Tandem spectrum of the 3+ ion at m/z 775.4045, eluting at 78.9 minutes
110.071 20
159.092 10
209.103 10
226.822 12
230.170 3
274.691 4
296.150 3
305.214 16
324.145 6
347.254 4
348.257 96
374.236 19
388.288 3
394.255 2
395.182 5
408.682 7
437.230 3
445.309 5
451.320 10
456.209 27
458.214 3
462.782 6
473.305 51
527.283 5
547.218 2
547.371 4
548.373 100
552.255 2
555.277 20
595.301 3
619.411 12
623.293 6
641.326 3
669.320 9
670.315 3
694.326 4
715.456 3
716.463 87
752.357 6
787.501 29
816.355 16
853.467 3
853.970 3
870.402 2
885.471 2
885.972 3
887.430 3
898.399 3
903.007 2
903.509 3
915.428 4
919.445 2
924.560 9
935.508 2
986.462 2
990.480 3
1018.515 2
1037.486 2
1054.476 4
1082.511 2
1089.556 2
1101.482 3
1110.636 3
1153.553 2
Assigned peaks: 451.320 -> y1, 548.373 -> y2, 274.691 -> y2 2+, 619.411 -> y3, 716.463 -> y4, 787.501 -> y5, 394.255 -> y5 2+, 924.560 -> y6, 462.782 -> y6 2+, 1110.636 -> y7, 885.471 -> y13 2+, 456.209 -> b1, 555.277 -> b2, 669.320 -> b3, 816.355 -> b4, 915.428 -> b5, 986.462 -> b6, 1101.482 -> b7, 853.467 -> y13-CH4SO 2+, 752.357 -> b4-CH4SO, 898.399 -> b5-NH3, 1037.486 -> b7-CH4SO, 527.283 -> a2, 641.326 -> a3, 887.430 -> a5, 209.103 -> internal HA, 296.150 -> internal WH-CO, 324.145 -> internal WH, 395.182 -> internal WHA, 437.230 -> internal LWH, 552.255 -> internal DLWH, 110.071 -> H immonium, 159.092 -> W immonium, 305.214 -> whole tag, 853.970 -> y13-CH4SO 2+ isotope, 885.972 -> y13 2+ isotope
Sequence: (+304.21)-C(+47.98)VNM(+15.99)VADLWHAPAPK(+304.21) (confidence 0.90)
Mods: a TMTpro tag on the N-terminus, trioxidation on C1, oxidation on M4 and a TMTpro tag on K15 | Chemical formula: C90[13C]14H164N22[15N]4O29S2 | Monoisotopic mass: 2323.1950 Da | Precursor mass error: -1.4 ppm | Explained intensity: 64% | Backbone bonds with an ion: 14 of 14 | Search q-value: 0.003 | Neutral mass: 2323.192 Da

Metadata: Cleavage enzyme: trypsin. The data come from Orbitrap Fusion Lumos.